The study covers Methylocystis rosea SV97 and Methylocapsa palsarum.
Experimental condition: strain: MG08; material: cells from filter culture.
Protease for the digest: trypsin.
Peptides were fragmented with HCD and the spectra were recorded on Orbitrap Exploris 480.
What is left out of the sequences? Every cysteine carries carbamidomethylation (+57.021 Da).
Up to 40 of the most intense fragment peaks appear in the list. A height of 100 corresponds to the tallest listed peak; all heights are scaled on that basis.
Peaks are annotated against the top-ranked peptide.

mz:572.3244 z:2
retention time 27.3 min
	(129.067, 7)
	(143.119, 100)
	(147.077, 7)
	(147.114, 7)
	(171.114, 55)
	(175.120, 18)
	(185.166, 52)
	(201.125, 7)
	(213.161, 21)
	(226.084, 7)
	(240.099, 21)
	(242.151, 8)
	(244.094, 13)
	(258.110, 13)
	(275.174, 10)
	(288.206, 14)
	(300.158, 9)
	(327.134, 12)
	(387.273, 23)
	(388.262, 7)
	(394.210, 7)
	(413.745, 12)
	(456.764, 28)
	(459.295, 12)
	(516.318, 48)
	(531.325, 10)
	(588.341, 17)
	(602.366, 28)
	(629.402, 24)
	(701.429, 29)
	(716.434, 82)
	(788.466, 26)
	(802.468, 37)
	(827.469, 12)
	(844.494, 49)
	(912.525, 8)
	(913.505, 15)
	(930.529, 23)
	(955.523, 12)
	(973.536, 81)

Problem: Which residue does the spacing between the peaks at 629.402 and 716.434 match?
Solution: Gap: 87.032 | Match: serine (S) | Residue mass: 87.032

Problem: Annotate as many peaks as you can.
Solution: 175.120 (y1 +R) | 288.206 (y2 +I) | 387.273 (y3 +V) | 516.318 (y4 +E) | 629.402 (y5 +I) | 716.434 (y6 +S) | 844.494 (y7 +Q) | 973.536 (y8 +E) | 171.114 (b2 +AV) | 300.158 (b3 +E) | 827.469 (y7-NH3) | 413.745 (y7-H2O++) | 955.523 (y8-H2O) | 143.119 (a2) | 185.166 (VI-CO internal) | 201.125 (SI internal) | 213.161 (VI internal) | 240.099 (EQ-H2O internal) | 258.110 (EQ internal)

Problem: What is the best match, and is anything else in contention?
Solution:
#1 AVEQSIEVIR: 0.99

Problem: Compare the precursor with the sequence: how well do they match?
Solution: The error is +4.1 ppm relative to the theoretical m/z of 572.3220.